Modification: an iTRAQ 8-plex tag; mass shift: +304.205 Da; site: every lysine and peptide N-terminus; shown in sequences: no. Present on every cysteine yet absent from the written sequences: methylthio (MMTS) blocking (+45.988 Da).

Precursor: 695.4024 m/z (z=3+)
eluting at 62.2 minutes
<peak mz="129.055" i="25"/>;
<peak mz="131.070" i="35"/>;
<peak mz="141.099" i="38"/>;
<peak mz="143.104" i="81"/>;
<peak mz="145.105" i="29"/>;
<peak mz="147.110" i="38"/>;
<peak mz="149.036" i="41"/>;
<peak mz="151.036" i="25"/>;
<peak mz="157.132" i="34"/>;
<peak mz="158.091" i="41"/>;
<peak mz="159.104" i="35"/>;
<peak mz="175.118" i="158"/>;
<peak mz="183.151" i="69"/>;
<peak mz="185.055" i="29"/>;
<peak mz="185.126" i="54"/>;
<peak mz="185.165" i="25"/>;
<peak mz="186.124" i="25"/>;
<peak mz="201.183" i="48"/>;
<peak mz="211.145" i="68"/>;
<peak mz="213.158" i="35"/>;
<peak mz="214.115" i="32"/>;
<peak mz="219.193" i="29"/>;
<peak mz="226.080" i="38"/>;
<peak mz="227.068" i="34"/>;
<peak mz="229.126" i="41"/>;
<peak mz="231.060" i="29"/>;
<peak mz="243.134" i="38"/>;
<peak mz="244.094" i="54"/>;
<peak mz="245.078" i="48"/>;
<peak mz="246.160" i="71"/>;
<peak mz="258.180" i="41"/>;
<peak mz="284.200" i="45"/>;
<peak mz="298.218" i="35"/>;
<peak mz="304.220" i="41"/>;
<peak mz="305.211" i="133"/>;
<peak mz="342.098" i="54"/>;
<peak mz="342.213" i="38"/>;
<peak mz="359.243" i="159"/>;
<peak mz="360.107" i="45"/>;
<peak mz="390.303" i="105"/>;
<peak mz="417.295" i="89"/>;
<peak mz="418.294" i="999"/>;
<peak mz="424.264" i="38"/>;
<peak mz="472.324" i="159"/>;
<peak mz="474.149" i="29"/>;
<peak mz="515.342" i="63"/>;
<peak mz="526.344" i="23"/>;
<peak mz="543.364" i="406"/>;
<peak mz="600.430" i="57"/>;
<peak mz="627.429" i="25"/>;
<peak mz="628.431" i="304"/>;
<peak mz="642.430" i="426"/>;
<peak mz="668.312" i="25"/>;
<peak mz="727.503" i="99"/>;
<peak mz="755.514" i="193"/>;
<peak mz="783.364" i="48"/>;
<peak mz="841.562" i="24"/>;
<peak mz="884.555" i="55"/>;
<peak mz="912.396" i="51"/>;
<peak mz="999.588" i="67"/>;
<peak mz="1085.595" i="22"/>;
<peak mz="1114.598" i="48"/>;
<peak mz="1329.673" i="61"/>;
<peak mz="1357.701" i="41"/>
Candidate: LPIVNEDDELVAIIAR, 0.99
Chemical formula: C86[13C]7H158N23[15N]O29 | Monoisotopic mass: 2083.1832 Da | Mass error: +1.1 ppm | Intensity explained: 80% | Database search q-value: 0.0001 | Protein match: Inosine-5'-monophosphate dehydrogenase 2 (IMPDH2, P12268) | Organism: Homo sapiens | Precursor neutral mass: 2083.185 Da | Order not shown by the fragments: N5-E6
Fragment ions:
418.294 b(1)
642.430 y(6)
543.364 y(5)
628.431 b(3)
755.514 y(7)
359.243 y(3)
472.324 y(4)
175.118 y(1)
305.211 tag ion
390.303 a(1)
727.503 b(4)
246.160 y(2)
183.151 int. PI-28
211.145 int. PI
999.588 y(9)
515.342 b(2)
1329.673 b(9)
600.430 a(3)
884.555 y(8)
244.094 int. NE
185.126 int. AI
1114.598 y(10)
245.078 int. ED
158.091 y(1)-17
1357.701 y(12)
229.126 y(2)-17
342.213 y(3)-17
243.134 int. EL
226.080 int. NE-18
213.158 int. IV
157.132 int. AI-28
227.068 int. ED-18
231.060 int. DD
474.149 int. NEDD
185.165 int. IV-28
526.344 y(5)-17
1085.595 b(7)

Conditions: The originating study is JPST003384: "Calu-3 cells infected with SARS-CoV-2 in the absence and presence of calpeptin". Organism: Homo sapiens. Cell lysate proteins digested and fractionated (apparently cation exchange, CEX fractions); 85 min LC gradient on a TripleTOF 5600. Sample details: strain: Calu-3; material: cells. Digestion was done with trypsin. For these measurements the instrument was TripleTOF 5600.